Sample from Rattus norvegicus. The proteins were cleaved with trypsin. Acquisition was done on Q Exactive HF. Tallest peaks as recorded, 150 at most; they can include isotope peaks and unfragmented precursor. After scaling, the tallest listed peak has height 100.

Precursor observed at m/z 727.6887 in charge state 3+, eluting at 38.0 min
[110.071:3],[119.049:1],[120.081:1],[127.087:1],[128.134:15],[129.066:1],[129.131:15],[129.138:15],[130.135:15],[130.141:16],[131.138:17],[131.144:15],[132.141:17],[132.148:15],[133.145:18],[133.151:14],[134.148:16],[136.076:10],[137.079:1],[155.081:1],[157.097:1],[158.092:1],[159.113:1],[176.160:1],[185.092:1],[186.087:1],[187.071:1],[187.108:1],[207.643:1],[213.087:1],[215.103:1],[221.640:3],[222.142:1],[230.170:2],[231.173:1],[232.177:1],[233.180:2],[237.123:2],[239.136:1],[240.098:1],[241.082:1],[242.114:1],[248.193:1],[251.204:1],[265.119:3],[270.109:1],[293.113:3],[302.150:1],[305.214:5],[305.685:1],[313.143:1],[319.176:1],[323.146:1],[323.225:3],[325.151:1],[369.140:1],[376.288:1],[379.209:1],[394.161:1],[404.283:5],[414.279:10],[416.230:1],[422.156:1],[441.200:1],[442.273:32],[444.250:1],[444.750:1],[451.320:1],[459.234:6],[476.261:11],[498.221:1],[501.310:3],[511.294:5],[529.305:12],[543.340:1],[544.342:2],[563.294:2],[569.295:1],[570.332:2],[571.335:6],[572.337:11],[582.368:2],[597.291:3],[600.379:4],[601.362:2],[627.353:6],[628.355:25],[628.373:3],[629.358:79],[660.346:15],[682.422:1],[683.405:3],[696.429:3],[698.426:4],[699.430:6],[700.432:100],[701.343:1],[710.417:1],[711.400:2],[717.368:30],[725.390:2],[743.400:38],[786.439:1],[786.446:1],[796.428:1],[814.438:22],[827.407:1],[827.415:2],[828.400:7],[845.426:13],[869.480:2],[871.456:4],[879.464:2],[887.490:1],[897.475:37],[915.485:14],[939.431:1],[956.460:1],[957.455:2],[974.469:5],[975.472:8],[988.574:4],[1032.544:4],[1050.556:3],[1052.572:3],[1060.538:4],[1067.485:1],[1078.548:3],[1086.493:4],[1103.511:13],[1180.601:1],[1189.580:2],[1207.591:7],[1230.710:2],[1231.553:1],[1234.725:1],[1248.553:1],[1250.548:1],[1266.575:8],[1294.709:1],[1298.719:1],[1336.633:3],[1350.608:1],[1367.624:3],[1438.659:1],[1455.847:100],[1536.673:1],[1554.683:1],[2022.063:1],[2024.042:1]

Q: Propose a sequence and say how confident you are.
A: (tmtpro)-HSVDATYEEQGPSPGFR
ID confidence: 0.99

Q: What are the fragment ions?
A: 110.071 immonium H, 120.081 immonium F, 127.087 int(GP-CO), 128.134 reporter, 129.131 reporter, 129.138 reporter, 130.135 reporter, 130.141 reporter, 131.138 reporter, 131.144 reporter, 132.141 reporter, 132.148 reporter, 133.145 reporter, 133.151 reporter, 134.148 reporter, 136.076 immonium Y, 137.079 immonium Y isotope, 155.081 int(GP), 157.097 int(PS-CO), 158.092 y1-NH3, 159.113 int(SV-CO), 185.092 int(PS), 186.087 int(QG), 187.071 int(DA), 187.108 int(SV), 215.103 int(VD), 221.640 b1++, 222.142 b1++ isotope, 237.123 int(TY-CO), 242.114 int(GPS), 265.119 int(TY), 293.113 int(YE), 302.150 int(PGF), 305.214 whole tag, 305.685 b3-H2O++, 379.209 y3, 394.161 int(TYE), 414.279 a1, 422.156 int(YEE), 442.273 b1, 459.234 y4-NH3, 476.261 y4, 501.310 a2, 511.294 b2-H2O, 529.305 b2, 563.294 y5, 600.379 a3, 628.373 b3, 660.346 y6, 717.368 y7, 725.390 b4-H2O, 743.400 b4, 786.446 a5, 796.428 b5-H2O, 814.438 b5, 827.415 y8-H2O, 828.400 y8-NH3, 845.426 y8, 887.490 a6, 897.475 b6-H2O, 915.485 b6, 956.460 y9-H2O, 974.469 y9, 1050.556 a7, 1060.538 b7-H2O, 1078.548 b7, 1086.493 y10-NH3, 1103.511 y10, 1189.580 b8-H2O, 1207.591 b8, 1248.553 y11-H2O, 1266.575 y11, 1336.633 b9, 1367.624 y12, 1438.659 y13, 1536.673 y14-NH3

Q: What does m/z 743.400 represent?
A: It is b4 at m/z 743.400: the first 4 residues (HSVD), charge 1+.

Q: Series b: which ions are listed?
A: b1, b2, b3, b4, b5, b6, b7, b8 and b9.

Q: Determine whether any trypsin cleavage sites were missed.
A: Missed cleavages: none.